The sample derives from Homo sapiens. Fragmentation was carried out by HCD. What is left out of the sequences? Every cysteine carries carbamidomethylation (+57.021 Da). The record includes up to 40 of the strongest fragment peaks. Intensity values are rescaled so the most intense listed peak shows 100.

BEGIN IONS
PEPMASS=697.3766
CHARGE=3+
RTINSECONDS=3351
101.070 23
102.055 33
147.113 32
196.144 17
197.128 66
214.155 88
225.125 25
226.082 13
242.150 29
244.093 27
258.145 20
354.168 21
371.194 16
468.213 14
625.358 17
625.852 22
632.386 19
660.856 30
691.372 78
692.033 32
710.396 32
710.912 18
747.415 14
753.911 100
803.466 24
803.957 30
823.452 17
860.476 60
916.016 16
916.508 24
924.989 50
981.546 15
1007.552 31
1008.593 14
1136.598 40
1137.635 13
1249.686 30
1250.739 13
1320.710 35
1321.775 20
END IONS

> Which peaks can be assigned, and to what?
y1	147.113
y7	860.476
y8	1007.552
y9	1136.598
y10	1249.686
y11	1320.710
y11^2+	660.856
y12^2+	710.396
y13^2+	753.911
y16^2+	924.989
y17^2+	981.546
b2	242.150
b3	371.194
b2-17	225.125
b3-17	354.168
b4-17	468.213
a1	101.070
a2	214.155
prec-18^3+	691.372
int. EN-18	226.082
int. EN	244.093
int. SVA	258.145
E immonium	102.055

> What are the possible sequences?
{"QLENVSVALEFLDRESIK": "confident, 99%"}

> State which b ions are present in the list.
b2 and b3.

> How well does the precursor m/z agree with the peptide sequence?
Calculation gives m/z 697.3758, hence an error of +1.2 ppm.